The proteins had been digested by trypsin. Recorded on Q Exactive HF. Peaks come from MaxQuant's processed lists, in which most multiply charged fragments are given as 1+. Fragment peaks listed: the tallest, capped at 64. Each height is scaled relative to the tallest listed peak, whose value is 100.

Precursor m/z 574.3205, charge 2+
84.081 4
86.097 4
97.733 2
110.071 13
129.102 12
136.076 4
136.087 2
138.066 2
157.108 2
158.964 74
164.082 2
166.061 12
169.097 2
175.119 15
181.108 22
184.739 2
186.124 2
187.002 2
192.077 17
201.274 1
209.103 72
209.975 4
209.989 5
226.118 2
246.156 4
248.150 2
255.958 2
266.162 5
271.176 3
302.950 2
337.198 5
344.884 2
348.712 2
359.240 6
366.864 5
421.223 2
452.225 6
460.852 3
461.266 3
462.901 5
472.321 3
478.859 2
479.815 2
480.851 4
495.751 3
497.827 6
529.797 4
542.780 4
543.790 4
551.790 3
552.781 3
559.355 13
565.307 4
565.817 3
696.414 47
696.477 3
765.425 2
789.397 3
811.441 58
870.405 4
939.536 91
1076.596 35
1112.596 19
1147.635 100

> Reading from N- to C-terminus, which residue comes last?
It is arginine (R).

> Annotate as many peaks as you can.
y1 +R 175.119
y3 +AL 359.240
y4 +I 472.321
y5 +S 559.355
y6 +H 696.414
y6(2+) 348.712
y7 +D 811.441
y8 +K 939.536
y9 +H 1076.596
b2 +AH 209.103
b3 +K 337.198
b4 +D 452.225
b7 +HSI 789.397
y1-H2O 157.108
y2-NH3 271.176
y8-H2O(2+) 461.266
y9-H2O(2+) 529.797
a2 181.108
precursor 1147.635
internal-HK 266.162
K-NH3 immonium 84.081
L/I immonium 86.097
H immonium 110.071

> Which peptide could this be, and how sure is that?
* AHKDHSIALR (0.99)

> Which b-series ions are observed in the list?
b2, b3, b4 and b7.

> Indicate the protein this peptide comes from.
succinate dehydrogenase (sdhB, A0A2K5APY3), residues 44 to 53.

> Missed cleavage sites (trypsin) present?
1, C-terminal to K3.

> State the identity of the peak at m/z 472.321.
m/z 472.321 is assigned as y4, that is, the last 4 residues (IALR), charge 1+.